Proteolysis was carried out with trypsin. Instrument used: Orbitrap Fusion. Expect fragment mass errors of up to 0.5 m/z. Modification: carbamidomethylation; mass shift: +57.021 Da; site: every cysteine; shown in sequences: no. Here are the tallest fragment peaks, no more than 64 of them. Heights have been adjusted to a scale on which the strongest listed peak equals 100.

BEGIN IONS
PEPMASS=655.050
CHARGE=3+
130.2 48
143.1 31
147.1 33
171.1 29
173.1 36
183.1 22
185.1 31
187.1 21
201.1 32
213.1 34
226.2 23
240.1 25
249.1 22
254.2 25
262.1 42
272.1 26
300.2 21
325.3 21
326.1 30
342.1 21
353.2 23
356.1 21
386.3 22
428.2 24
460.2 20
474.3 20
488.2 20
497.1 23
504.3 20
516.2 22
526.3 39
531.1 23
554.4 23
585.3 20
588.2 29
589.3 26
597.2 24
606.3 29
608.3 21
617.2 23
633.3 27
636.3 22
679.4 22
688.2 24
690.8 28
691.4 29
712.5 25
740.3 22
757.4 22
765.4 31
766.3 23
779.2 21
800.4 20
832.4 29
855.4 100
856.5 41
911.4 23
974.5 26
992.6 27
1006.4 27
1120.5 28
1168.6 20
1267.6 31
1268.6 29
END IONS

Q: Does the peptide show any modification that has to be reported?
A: No, there is none to report.

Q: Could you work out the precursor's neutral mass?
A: 1962.128 Da = 3 × (m/z − 1.00728).

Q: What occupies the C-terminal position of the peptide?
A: K, lysine.

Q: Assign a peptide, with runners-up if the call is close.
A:
- VGTLLVIFQHPANVVIDK (high, 99%)

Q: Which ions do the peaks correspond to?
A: {"y1": 147.1, "b3-18": 240.1, "y2": 262.1, "b4-18": 353.2, "y8^2": 428.2, "y4": 474.3, "y12^2": 691.4, "y13^2 or y7-18": 740.3, "y8": 855.4, "y8+i": 856.5, "y9-18": 974.5, "y9": 992.6, "y10": 1120.5, "y11": 1267.6, "y11+i": 1268.6}

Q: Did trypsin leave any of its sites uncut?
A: Count: 0.

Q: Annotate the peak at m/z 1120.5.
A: At m/z 1120.5: y10, corresponding to the last 10 residues (QHPANVVIDK), charge 1+.

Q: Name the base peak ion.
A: At m/z 855.4: y8, corresponding to the last 8 residues (PANVVIDK), charge 1+.

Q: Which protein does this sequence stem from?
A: Uncharacterized protein (Tery_2505, Q111W2), residues 39 to 56.